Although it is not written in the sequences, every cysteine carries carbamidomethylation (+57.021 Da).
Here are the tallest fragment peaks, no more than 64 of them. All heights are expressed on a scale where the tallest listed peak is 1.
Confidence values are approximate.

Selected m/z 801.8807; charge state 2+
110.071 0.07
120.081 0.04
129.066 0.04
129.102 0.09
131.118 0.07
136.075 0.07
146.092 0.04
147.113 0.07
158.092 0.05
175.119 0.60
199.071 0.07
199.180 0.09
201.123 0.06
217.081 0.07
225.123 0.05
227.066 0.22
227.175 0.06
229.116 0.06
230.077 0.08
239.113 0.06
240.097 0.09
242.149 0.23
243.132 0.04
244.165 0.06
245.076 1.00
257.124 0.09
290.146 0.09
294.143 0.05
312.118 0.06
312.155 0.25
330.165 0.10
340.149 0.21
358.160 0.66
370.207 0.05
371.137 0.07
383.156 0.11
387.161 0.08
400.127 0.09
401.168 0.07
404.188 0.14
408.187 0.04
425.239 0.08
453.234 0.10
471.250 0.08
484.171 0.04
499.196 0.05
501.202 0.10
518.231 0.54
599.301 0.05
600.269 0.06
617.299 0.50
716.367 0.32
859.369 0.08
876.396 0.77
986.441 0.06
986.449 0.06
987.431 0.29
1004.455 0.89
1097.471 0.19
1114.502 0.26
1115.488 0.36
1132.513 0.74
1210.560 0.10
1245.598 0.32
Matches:
1) EDILQQCVVNNDR, very high, 99%
Modified residues: only the fixed ones; Calculated monoisotopic mass: 1601.7468 Da; Share of listed intensity explained: 81%; Backbone bonds with an ion: 11 of 12; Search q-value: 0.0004; Measured neutral mass: 1601.747 Da; Order not shown by the fragments: E1-D2
What each peak is: y1 at 175.119 | y2 at 290.146 | y3 at 404.188 | y4 at 518.231 | y5 at 617.299 | y6 at 716.367 | y7 at 876.396 | y8 at 1004.455 | y9 at 1132.513 | y10 at 1245.598 | b2 at 245.076 | b3 at 358.160 | b5 at 599.301 | y1-NH3 at 158.092 | y3-NH3 at 387.161 | y4-NH3 at 501.202 | y5-NH3 at 600.269 | y7-NH3 at 859.369 | y8-NH3 at 987.431 | y9-H2O at 1114.502 | y9-NH3 at 1115.488 | b2-H2O at 227.066 | b3-H2O at 340.149 | b4-H2O at 453.234 | a2 at 217.081 | a3 at 330.165 | int. IL-CO at 199.180 | int. DI-CO at 201.123 | int. IL at 227.175 | int. DI at 229.116 | int. ND at 230.077 | int. LQ at 242.149 | int. QQ at 257.124 | int. LQQ at 370.207

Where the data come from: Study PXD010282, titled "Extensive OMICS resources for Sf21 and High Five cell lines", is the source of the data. Species listed for the study: Spodoptera frugiperda and Trichoplusia ni. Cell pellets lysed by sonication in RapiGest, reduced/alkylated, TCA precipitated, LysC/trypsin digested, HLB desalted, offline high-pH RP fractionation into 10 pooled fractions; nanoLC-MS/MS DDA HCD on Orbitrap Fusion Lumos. Recorded for this sample: strain: Sf21; material: cells; extract: tryptic peptides, high pH reversed-phase prefractionated; method: MaxQuant Andromeda peak list, HCD FTMS. The sample was digested using trypsin. Multiply charged fragments may be listed at their singly charged m/z, since the data were charge-deconvoluted.